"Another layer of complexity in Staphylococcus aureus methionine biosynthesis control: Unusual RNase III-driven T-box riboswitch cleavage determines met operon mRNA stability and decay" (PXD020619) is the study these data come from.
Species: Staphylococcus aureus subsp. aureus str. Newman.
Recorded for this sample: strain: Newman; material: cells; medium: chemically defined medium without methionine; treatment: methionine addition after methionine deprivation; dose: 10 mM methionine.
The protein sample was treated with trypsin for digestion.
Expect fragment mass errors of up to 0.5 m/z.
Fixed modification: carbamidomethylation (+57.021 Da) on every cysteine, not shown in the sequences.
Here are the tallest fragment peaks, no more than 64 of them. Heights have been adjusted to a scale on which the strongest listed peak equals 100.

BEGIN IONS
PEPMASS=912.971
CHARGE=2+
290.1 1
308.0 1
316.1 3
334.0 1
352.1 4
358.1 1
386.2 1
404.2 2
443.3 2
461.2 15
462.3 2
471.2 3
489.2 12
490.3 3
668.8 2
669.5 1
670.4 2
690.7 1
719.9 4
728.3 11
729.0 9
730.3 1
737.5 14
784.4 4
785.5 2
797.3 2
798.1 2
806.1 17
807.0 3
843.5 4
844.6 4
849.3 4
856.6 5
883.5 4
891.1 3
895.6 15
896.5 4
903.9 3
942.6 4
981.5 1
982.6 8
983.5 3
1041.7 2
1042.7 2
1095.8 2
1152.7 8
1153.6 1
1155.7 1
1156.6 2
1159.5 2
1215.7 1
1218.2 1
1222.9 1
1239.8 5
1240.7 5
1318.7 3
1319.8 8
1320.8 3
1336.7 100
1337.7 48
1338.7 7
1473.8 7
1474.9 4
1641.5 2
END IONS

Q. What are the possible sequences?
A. ITHHPSGIVVNNQNER(+10.01) (confidence 0.99)

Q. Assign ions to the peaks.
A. y5 at 670.4, y6 +N at 784.4, y7 +V at 883.5, y8 +V at 982.6, y9 +I at 1095.8, y10 +G at 1152.7, y11 +S at 1239.8, y12 +P at 1336.7, y13 +H at 1473.8, y13²⁺ at 737.5, y14²⁺ +H at 806.1, y15²⁺ +T at 856.6, b3 +ITH at 352.1, b4 +H at 489.2, b8 at 843.5, b9 +V at 942.6, b10 +V at 1041.7, b11 +N at 1155.7, y12-H2O at 1318.7, y12-NH3 at 1319.8, y13-H2O²⁺ at 728.3, b4-H2O at 471.2, a4 at 461.2, b4 13C at 490.3, y6 13C at 785.5, y8 13C at 983.5, y10 13C at 1153.6, y11 13C at 1240.7, y12-NH3 13C at 1320.8, y12 13C at 1337.7, y13 13C at 1474.9

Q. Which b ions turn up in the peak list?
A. b3, b4, b8, b9, b10 and b11.

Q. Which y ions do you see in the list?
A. y5, y6, y7, y8, y9, y10, y11, y12, y13, y14 and y15.

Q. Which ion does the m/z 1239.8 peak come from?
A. The signal at m/z 1239.8 is annotated y11: the last 11 residues (SGIVVNNQNER), charge 1+.